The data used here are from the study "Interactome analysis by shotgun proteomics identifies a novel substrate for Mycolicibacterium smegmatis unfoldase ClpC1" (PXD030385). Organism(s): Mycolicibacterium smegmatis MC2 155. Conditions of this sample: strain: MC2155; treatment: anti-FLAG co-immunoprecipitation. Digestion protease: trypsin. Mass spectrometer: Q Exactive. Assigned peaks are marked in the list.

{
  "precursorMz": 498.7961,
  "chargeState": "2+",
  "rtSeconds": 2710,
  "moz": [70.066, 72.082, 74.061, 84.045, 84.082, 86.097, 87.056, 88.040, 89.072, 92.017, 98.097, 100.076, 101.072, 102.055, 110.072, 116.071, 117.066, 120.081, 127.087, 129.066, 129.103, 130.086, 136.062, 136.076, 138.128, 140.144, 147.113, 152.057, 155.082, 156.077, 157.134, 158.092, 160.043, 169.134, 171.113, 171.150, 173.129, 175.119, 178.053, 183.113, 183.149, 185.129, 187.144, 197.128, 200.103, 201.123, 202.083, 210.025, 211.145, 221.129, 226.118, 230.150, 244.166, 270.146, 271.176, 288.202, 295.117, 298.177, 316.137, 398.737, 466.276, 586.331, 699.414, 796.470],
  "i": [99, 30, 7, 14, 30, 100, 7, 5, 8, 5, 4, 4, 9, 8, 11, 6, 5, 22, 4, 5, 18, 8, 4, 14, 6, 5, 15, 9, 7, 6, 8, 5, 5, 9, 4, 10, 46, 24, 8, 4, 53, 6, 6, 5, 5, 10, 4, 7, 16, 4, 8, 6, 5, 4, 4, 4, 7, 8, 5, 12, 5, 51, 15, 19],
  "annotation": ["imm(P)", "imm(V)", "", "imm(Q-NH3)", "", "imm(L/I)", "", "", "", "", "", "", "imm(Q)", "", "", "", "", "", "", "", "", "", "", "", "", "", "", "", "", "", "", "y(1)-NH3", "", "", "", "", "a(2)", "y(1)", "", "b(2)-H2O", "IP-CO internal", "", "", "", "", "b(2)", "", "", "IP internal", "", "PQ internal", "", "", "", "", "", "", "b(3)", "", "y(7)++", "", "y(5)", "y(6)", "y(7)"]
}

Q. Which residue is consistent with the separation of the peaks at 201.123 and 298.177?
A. The match is proline (P): gap 97.054, residue mass 97.053.

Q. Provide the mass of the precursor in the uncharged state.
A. 995.578 Da, the result of (m/z minus 1.00728) times 2.

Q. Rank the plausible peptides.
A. SIPISPQVR [0.95]

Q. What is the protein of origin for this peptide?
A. NAD-specific glutamate dehydrogenase (gdh, A0R1C2), residues 1034 to 1042.